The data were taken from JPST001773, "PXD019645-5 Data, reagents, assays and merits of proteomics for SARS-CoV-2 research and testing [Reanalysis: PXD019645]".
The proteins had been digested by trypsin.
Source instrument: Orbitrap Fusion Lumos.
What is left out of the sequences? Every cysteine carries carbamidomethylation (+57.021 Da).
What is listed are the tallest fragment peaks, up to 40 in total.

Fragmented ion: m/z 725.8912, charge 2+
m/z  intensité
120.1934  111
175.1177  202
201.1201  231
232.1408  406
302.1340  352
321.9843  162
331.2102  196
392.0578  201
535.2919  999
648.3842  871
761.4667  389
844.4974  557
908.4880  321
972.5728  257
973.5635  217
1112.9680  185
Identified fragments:
m/z 175.1177: y1
m/z 232.1408: y2
m/z 331.2102: y3
m/z 535.2919: y5
m/z 648.3842: y6
m/z 761.4667: y7
m/z 908.4880: y8
m/z 302.1340: b3
m/z 844.4974: y8-CH4SO
Suggested sequence: VSDLQM[Oxidation]LLGFVGR, 99%
Molecular formula: C64H107N17O19S; Monoisotopic mass: 1449.7650 Da; Mass error: +2.0 ppm; Intensity explained: 76%; Cleavages seen: 8 of 12; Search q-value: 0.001